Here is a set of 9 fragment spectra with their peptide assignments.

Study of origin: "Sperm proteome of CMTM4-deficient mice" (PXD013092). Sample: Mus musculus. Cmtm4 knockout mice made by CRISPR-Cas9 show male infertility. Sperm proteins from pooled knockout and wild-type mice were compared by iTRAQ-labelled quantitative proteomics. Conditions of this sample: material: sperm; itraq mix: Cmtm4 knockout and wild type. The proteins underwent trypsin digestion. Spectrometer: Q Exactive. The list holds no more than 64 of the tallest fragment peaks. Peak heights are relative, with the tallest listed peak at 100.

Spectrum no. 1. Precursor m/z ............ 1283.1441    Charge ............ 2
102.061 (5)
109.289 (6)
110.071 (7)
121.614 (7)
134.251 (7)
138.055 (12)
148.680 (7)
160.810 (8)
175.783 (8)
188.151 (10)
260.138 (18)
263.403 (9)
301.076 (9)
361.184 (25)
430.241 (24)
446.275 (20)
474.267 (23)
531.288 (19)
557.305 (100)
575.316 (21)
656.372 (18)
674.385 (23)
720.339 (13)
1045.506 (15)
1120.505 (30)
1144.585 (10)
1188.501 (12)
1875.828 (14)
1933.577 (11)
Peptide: (itraq4)-DTLTVVTADHSHVFTFGGYTPR (high, 90%)
Peaks accounted for:
immonium H	110.071
b1+	260.138
b2+	361.184
a3+	446.275
b3+	474.267
b4-H2O+	557.305
b4+	575.316
b5-H2O+	656.372
b5+	674.385
y9+	1045.506
y10+	1144.585

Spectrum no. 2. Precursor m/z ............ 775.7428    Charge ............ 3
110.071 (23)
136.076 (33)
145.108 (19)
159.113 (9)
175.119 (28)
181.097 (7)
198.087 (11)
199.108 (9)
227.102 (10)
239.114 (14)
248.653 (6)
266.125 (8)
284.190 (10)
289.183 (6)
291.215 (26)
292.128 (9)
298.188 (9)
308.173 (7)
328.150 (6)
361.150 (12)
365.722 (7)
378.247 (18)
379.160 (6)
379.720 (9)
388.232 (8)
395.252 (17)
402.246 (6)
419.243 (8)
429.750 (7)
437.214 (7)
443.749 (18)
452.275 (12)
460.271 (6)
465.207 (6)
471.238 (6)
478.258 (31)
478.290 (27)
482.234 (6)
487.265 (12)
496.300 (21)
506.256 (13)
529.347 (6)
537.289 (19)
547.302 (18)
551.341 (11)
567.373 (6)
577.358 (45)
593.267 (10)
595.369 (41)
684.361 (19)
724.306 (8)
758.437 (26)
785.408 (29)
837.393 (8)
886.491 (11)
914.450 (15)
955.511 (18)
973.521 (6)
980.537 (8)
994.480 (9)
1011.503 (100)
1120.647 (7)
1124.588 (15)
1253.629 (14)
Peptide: (itraq4)-LHTVYQSVELPETHQMLR (very high, 99%)
Peaks accounted for:
immonium H	110.071
immonium Y	136.076
cleaved tag	145.108
y1+	175.119
int. PE-CO	199.108
int. PE	227.102
int. HT	239.114
b3++	248.653
int. HQ	266.125
b4-H2O++	289.183
int. YQ	292.128
b4++	298.188
int. PET	328.150
int. YQS-H2O	361.150
int. YQS	379.160
b5++	379.720
b2+	395.252
y3+	419.243
b6++	443.749
int. PETH	465.207
b7-H2O++	478.258
b3-H2O+	478.290
b7++	487.265
b3+	496.300
y8++	506.256
y4+	547.302
a4+	567.373
b4-H2O+	577.358
int. PETHQ	593.267
b4+	595.369
y5+	684.361
int. PETHQM	724.306
b5+	758.437
y6+	785.408
b6+	886.491
y7+	914.450
b7-H2O+	955.511
b7+	973.521
y8-NH3+	994.480
y8+	1011.503
y9+	1124.588
y10+	1253.629

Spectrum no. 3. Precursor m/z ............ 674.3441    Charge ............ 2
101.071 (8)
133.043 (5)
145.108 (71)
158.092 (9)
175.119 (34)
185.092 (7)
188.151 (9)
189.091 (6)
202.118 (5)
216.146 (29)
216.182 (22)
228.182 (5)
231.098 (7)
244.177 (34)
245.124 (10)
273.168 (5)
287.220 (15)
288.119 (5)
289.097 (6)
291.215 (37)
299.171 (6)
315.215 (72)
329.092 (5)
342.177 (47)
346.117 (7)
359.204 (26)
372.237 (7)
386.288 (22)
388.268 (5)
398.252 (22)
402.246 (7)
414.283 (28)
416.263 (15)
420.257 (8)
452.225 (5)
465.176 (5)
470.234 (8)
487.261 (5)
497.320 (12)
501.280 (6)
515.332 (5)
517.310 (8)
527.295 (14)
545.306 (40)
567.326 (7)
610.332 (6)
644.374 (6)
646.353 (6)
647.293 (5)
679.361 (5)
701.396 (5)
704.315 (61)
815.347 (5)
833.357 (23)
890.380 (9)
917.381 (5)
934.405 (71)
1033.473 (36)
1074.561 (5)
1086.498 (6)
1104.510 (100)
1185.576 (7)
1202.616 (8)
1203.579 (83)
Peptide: (itraq4)-VAVTEGC(cam)QPSR (very high, 99%)
Peaks accounted for:
immonium Q	101.071
immonium C(cam)	133.043
cleaved tag	145.108
y1-NH3+	158.092
y1+	175.119
int. PS	185.092
a1+	216.182
int. TE	231.098
b1+	244.177
y2-NH3+	245.124
a2+	287.220
int. TEG	288.119
int. C(cam)Q	289.097
b2+	315.215
y3-NH3+	342.177
int. GC(cam)Q	346.117
y3+	359.204
a3+	386.288
b3+	414.283
y4-NH3+	470.234
y4+	487.261
b4-H2O+	497.320
b4+	515.332
b5+	644.374
y5+	647.293
b6+	701.396
y6+	704.315
y7-H2O+	815.347
y7+	833.357
y8-NH3+	917.381
y8+	934.405
y9+	1033.473
y10-H2O+	1086.498
y10+	1104.510

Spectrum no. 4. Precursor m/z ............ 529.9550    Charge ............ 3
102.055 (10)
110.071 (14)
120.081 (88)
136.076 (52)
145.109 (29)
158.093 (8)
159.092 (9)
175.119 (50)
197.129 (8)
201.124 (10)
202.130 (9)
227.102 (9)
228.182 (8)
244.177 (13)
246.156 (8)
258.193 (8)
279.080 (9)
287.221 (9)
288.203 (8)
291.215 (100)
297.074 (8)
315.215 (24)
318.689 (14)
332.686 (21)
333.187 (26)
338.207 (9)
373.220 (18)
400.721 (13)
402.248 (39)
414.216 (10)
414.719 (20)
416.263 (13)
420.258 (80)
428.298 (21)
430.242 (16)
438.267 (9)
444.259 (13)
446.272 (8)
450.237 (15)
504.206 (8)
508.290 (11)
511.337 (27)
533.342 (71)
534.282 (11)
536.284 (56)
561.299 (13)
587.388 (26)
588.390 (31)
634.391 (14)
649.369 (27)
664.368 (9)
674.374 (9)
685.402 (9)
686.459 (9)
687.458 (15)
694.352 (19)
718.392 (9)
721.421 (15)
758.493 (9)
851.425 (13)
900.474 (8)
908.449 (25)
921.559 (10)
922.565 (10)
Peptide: (itraq4)-VEYLSDGFLEK(itraq4) (very high, 99%)
Peaks accounted for:
immonium E	102.055
immonium F	120.081
immonium Y	136.076
cleaved tag	145.109
int. LS	201.124
b1+	244.177
y1+	291.215
b2+	373.220
y2-H2O+	402.248
y2+	420.258
a3+	508.290
y3+	533.342
b3+	536.284
b4+	649.369
b5-H2O+	718.392
b6+	851.425
b7+	908.449

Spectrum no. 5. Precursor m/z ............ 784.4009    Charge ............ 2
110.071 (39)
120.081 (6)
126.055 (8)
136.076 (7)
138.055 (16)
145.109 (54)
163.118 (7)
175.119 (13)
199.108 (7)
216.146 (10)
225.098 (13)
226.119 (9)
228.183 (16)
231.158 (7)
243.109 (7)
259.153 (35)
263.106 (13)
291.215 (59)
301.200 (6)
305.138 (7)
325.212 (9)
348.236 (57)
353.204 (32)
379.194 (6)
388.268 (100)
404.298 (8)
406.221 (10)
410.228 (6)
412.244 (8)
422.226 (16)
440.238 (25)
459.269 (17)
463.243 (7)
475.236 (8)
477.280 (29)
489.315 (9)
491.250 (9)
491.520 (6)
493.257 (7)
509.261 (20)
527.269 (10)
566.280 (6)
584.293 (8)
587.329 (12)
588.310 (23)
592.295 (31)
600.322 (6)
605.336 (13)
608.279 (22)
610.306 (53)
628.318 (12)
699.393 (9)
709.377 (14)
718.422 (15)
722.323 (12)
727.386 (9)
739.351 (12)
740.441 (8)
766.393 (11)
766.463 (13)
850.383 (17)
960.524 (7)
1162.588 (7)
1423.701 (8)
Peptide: (itraq4)-NFSDNQLQEGK(itraq4) (very high, 99%)
Peaks accounted for:
immonium F	120.081
cleaved tag	145.109
a1+	231.158
b1+	259.153
y1+	291.215
y2+	348.236
b2+	406.221
y3-H2O+	459.269
y3+	477.280
b3+	493.257
y4-H2O+	587.329
y4-NH3+	588.310
y4+	605.336
b4+	608.279
y5+	718.422
b5+	722.323
b6+	850.383
y7+	960.524
y9+	1162.588

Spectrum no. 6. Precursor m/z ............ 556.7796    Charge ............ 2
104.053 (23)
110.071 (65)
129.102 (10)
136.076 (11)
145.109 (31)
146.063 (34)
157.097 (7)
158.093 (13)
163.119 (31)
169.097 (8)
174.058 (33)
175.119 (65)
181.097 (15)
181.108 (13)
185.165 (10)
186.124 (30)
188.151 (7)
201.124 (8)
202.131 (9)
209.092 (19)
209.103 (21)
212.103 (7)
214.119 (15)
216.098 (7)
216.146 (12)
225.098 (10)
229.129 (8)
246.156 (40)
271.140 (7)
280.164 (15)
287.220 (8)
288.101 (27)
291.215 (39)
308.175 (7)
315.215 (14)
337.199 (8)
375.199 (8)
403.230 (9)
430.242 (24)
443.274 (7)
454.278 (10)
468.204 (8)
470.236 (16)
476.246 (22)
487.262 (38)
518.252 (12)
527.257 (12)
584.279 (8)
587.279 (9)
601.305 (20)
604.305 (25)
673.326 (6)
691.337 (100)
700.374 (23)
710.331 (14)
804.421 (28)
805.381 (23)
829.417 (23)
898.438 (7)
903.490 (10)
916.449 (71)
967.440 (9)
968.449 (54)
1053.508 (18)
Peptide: (itraq4)-YC(cam)IEVER (high, 90%)
Peaks accounted for:
immonium Y	136.076
cleaved tag	145.109
y1-NH3+	158.093
y1+	175.119
b1+	308.175
y3+	403.230
b2+	468.204
b4+	710.331
y6+	805.381

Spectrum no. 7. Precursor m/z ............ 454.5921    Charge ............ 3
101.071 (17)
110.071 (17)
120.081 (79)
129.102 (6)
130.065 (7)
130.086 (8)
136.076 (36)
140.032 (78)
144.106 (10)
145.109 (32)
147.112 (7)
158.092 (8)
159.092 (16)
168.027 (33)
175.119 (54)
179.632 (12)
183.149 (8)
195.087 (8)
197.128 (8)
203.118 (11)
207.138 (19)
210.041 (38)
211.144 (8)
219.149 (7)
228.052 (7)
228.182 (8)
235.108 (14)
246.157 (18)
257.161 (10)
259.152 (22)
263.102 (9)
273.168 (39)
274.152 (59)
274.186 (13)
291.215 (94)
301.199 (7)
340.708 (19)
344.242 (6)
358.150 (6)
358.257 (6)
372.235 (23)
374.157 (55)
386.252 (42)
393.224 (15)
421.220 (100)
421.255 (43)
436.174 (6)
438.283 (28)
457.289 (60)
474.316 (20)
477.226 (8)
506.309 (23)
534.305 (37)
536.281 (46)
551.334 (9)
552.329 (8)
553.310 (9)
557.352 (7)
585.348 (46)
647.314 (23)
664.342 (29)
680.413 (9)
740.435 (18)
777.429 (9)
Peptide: (itraq4)-QIAQLQDFVR (very high, 99%)
Peaks accounted for:
immonium Q	101.071
immonium F	120.081
cleaved tag	145.109
y1-NH3+	158.092
y1+	175.119
y2-NH3+	257.161
b1+	273.168
y2+	274.186
a2+	358.257
b2+	386.252
y3+	421.255
b3+	457.289
y4+	536.281
a4+	557.352
b4+	585.348
y5-NH3+	647.314
y5+	664.342
y6+	777.429

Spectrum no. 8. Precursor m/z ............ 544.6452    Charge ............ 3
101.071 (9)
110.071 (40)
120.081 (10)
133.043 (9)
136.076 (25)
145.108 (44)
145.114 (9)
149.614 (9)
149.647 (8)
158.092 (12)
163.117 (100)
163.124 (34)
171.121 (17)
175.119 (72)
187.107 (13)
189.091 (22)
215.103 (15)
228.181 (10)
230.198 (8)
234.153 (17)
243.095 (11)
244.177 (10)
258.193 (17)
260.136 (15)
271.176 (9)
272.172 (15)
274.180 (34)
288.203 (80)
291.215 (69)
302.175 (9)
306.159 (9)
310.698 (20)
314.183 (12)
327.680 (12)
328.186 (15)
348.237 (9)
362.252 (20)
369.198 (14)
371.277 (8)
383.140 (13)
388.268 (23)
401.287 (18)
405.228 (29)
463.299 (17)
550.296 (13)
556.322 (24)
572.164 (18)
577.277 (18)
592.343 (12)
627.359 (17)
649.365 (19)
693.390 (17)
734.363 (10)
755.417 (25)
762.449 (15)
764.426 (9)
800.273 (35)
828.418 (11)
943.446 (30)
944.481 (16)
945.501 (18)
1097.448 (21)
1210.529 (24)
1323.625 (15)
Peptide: (itraq4)-VPSQAQLATETAK(itraq4) (very high, 99%)
Peaks accounted for:
immonium Q	101.071
cleaved tag	145.108
b1+	244.177
y1+	291.215
y2+	362.252
y3+	463.299
b4+	556.322
y4+	592.343
b5+	627.359
y5+	693.390
b6+	755.417
y6+	764.426

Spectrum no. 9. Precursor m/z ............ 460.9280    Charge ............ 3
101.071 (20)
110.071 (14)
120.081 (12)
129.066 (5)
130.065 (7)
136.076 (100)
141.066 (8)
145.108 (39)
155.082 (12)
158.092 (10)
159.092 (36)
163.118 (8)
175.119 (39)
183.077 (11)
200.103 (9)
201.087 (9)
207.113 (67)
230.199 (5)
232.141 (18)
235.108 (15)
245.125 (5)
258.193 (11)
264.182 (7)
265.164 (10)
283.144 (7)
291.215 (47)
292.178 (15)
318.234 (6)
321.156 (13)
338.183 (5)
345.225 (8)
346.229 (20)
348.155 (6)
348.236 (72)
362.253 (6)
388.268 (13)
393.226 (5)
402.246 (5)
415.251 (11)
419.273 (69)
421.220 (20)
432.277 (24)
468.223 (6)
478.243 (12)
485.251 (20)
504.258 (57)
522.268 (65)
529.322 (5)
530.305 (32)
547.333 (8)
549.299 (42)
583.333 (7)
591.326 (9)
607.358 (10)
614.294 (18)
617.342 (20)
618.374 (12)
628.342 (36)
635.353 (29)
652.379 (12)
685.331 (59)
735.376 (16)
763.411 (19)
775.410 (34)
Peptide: (itraq4)-FETLQAQAGK(itraq4) (very high, 99%)
Peaks accounted for:
immonium Q	101.071
immonium F	120.081
cleaved tag	145.108
a1+	264.182
y1+	291.215
b1+	292.178
y2+	348.236
a2+	393.226
y3-NH3+	402.246
y3+	419.273
b2+	421.220
b3-H2O+	504.258
b3+	522.268
y4-H2O+	529.322
y4-NH3+	530.305
y4+	547.333
a4+	607.358
b4-H2O+	617.342
y5+	618.374
b4+	635.353
b5+	763.411